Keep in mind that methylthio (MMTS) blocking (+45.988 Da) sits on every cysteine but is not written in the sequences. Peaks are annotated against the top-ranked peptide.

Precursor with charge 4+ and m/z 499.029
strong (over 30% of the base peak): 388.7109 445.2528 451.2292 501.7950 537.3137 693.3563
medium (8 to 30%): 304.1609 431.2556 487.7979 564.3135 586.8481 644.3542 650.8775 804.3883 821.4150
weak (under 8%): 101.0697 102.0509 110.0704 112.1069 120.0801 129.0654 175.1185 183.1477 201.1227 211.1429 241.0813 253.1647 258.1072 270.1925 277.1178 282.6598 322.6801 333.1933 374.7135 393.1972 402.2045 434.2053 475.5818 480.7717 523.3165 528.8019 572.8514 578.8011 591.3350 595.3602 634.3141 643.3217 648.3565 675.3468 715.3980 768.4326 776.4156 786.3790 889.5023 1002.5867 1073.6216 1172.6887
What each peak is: 175.1185 y(1); 304.1609 y(2); 451.2292 y(3); 564.3135 y(4); 282.6598 y(4) 2+; 693.3563 y(5); 821.4150 y(6); 270.1925 b(2); 591.3350 b(5); 648.3565 b(6); 776.4156 b(7); 388.7109 b(7) 2+; 889.5023 b(8); 445.2528 b(8) 2+; 1002.5867 b(9); 501.7950 b(9) 2+; 1073.6216 b(10); 537.3137 b(10) 2+; 1172.6887 b(11); 586.8481 b(11) 2+; 650.8775 b(12) 2+; 715.3980 b(13) 2+; 434.2053 y(3)-NH3; 675.3468 y(5)-H2O; 804.3883 y(6)-NH3; 402.2045 y(6)-H2O 2+; 253.1647 b(2)-NH3; 528.8019 b(10)-NH3 2+; 258.1072 QE internal; 277.1178 FE internal; 101.0697 imm. Q; 110.0704 imm. H; 120.0801 imm. F
Assignment: LRPSHGQILAVQELFER
How sure: confident
Modifications: none
Intensity explained: 83%
Backbone bonds with an ion: 13 of 16
Order not shown by the fragments: L1-R2, P3-H5

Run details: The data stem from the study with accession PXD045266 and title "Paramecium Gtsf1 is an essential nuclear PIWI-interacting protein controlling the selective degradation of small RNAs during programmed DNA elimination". The sample material stems from Paramecium triaurelia. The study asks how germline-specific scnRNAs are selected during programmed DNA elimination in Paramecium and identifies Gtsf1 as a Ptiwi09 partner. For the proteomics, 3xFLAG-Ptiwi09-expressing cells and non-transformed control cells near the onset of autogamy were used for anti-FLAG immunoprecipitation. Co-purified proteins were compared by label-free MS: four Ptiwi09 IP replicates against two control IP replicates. Digestion protease: trypsin. Run on LTQ Orbitrap Elite.